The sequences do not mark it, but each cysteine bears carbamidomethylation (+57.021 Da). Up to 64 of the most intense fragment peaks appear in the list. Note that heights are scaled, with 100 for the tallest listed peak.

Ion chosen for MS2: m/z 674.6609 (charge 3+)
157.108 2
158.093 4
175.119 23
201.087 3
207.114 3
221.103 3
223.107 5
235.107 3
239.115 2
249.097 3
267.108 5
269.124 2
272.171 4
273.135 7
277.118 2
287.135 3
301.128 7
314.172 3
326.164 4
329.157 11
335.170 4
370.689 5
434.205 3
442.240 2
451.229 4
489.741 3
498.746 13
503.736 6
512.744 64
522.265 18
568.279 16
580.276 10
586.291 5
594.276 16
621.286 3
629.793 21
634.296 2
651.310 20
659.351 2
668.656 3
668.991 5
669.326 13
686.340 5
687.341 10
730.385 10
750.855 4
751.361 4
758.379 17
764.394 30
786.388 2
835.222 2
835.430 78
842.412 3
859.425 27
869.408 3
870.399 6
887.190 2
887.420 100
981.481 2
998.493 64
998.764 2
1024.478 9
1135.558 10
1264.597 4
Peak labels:
175.119 → y1 +R
451.229 → y3 +FE
522.265 → y4 +A
651.310 → y5 +E
764.394 → y6 +I
835.430 → y7 +A
998.493 → y8 +Y
1135.558 → y9 +H
568.279 → y9 2+
1264.597 → y10 +E
329.157 → b3 +RGD
442.240 → b4 +I
586.291 → b6 +GS
687.341 → b7 +T
758.379 → b8 +A
887.420 → b9 +E
1024.478 → b10 +H
512.744 → b10 2+
594.276 → b11 2+ +Y
629.793 → b12 2+ +A
686.340 → b13 2+ +I
750.855 → b14 2+ +E
157.108 → y1-H2O
158.093 → y1-NH3
287.135 → y2-NH3
434.205 → y3-NH3
669.326 → b7-H2O
335.170 → b7-H2O 2+
370.689 → b8-H2O 2+
869.408 → b9-H2O
870.399 → b9-NH3
503.736 → b10-H2O 2+
621.286 → b12-NH3 2+
659.351 → a7
730.385 → a8
859.425 → a9
668.656 → parent-H2O 3+
668.991 → parent-NH3 3+
201.087 → internal AE
207.114 → internal YA-CO
235.107 → internal YA
239.115 → internal EH-CO
249.097 → internal EH-H2O
267.108 → internal EH
273.135 → internal HY-CO
277.118 → internal FE
301.128 → internal HY
314.172 → internal AIE
751.361 → b14 2+ M+1
Match: RGDIGSTAEHYAIEAFER (very high, 99%)
Theoretical neutral mass: 2020.9603 Da | Matched intensity: 92% | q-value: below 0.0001 | Protein match: Orotidine 5'-phosphate decarboxylase (pyrF, Q1LIV4) | Order not fixed by the main ion series: R1-D3, G5-S6, F16-E17

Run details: Sampled organism(s): Cupriavidus metallidurans CH34. Conditions of this sample: medium: Tris-buffered mineral salt medium with sodium gluconate. Cleavage enzyme: trypsin. Acquisition details: instrument Orbitrap Exploris 480, fragmentation HCD.